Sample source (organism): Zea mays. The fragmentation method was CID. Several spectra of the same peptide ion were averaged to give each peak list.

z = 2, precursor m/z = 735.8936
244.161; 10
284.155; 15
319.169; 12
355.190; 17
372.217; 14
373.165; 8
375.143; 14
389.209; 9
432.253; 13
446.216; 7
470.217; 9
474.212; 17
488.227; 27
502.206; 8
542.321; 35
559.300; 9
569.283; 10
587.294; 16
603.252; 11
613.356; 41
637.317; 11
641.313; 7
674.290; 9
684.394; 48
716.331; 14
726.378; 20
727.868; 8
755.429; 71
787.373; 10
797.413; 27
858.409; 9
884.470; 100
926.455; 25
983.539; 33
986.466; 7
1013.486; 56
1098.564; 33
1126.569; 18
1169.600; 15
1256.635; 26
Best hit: ITSADVEAAAGIQPK
Reliability: 99%
Alternatives: none found
Modifications: none
Calculated mass: 1469.7726 Da
Matched intensity: 70%
Cleavages seen: 12 of 14
Order not shown by the fragments: I1-T2, P14-K15
Assignments: 884.470 -> y9; 755.429 -> y8; 684.394 -> y7; 613.356 -> y6; 542.321 -> y5; 983.539 -> y10; 1098.564 -> y11; 488.227 -> b5; 1256.635 -> y13; 355.190 -> b4-H2O; 587.294 -> b6; 1169.600 -> y12; 284.155 -> b3-H2O; 716.331 -> b7; 375.143 -> TSAD internal; 372.217 -> y3; 244.161 -> y2; 787.373 -> b8; 569.283 -> b6-H2O; 858.409 -> b9; 559.300 -> a6; 470.217 -> b5-H2O; 373.165 -> SADV internal; 986.466 -> b11